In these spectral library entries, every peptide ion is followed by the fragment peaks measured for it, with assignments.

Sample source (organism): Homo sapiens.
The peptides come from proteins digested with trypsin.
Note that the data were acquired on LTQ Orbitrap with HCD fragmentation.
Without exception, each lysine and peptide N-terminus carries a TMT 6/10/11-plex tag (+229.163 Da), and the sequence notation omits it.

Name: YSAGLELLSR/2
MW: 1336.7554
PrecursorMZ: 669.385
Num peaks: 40
110.071 34
112.087 10 imm. R-NH3
115.087 6
116.071 7
120.081 18
136.076 8 imm. Y
158.092 15 y(1)-NH3
175.119 50 y(1)
188.160 11
212.103 7
230.171 100 cleaved tag
245.125 15 y(2)-NH3
248.181 18
262.152 7 y(2)
300.156 6 internal-GLE
365.239 11 a(1)
376.276 14
393.234 14 b(1)
449.252 6
480.266 12 b(2)
488.319 18 y(4)
489.269 8
501.783 13
551.302 7 b(3)
608.329 37 b(4)
660.377 8 p-H2O++
693.412 9 a(5)
721.409 24 b(5)
787.471 8 y(7)
793.438 10
822.457 8 a(6)
850.452 59 b(6)
858.504 9 y(8)
945.536 24 y(9)
963.538 20 b(7)
1003.575 8
1108.601 13
1163.625 6
1179.637 16
1180.639 37
ID confidence: almost certain, 99%

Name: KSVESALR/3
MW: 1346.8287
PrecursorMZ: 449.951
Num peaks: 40
112.087 14 imm. R-NH3
115.087 10
116.071 15
156.113 10
158.092 27 y(1)-NH3
175.119 100 y(1)
230.170 63 cleaved tag
248.649 9
271.178 11 y(2)-NH3
276.658 31
277.160 44
280.220 16
312.196 21
312.697 31
323.736 18
326.694 14
337.733 14 b(2)++
367.229 17
373.271 13
387.268 10 b(3)++
437.793 12
446.272 22 y(4)
451.790 53 b(4)++
481.307 21
486.800 10
495.306 82 b(5)++
516.826 31
530.823 27 b(6)++
552.310 16
553.313 16
559.838 9
575.317 13 y(5)
595.350 23
595.858 73
652.378 11
761.417 18 y(7)
1031.584 16
1032.625 10
1033.585 39
1039.596 14
ID confidence: almost certain, 99%

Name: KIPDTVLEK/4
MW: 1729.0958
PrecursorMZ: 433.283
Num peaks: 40
110.071 3
120.081 1
136.076 1
176.160 1
213.087 2 internal-PD
215.139 3 internal-LE-CO
230.170 17 cleaved tag
243.134 1 internal-LE
244.158 2 y(2)-H2O++
248.181 3
280.221 2
294.218 12 b(1)++
336.763 13
350.760 19 b(2)++
376.276 27 y(1)
407.800 3
420.807 6
456.299 8
456.800 100 b(4)++
485.309 10
487.308 6 y(2)-H2O
493.327 13
497.820 2
498.319 12 b(5)-H2O++
504.319 1
505.319 35 y(2)
507.324 28 b(5)++
520.847 2
533.856 1
542.861 9
543.356 3
556.858 4 b(6)++
587.429 4 b(1)
618.403 18 y(3)
700.512 2 b(2)
754.466 2
755.466 3
758.477 2
912.591 2 b(4)
1013.640 2 b(5)
ID confidence: almost certain, 99%